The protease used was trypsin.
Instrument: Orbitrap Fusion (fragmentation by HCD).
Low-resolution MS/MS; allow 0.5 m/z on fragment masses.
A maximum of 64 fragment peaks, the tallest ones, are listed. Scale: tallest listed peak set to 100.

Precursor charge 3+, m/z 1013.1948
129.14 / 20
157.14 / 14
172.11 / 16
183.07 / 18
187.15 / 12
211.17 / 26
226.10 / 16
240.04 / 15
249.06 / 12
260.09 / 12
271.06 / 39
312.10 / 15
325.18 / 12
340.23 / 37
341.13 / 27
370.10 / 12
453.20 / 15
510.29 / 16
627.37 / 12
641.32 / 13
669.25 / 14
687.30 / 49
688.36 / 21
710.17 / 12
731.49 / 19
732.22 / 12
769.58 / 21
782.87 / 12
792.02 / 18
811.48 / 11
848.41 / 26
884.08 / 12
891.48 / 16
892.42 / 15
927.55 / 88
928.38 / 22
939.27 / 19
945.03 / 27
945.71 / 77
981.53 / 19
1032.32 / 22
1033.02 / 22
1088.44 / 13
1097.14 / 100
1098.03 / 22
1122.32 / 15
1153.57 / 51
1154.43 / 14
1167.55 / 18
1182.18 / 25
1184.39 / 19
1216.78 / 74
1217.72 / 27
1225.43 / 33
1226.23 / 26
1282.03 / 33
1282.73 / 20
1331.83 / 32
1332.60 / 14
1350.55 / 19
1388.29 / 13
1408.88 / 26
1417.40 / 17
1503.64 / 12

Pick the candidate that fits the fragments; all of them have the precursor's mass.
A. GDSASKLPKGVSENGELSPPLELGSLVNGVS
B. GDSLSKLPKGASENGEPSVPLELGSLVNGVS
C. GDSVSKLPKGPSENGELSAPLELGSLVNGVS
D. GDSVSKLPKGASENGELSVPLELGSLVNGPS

Chosen: C (GDSVSKLPKGPSENGELSAPLELGSLVNGVS).

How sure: 0.99
Assigned peaks: 187.15 = y2-H2O, 260.09 = b3, 687.30 = b7, 688.36 = b7 M+1, 732.22 = y8, 769.58 = b23^3, 792.02 = b16^2, 848.41 = b17^2, 927.55 = b19^2, 1033.02 = b21^2, 1097.14 = b22^2, 1153.57 = b12 or b23^2, 1182.18 = b24^2, 1216.78 = b25-H2O^2, 1225.43 = b25^2, 1282.03 = b26^2, 1282.73 = b13, 1331.83 = b27^2, 1417.40 = b29^2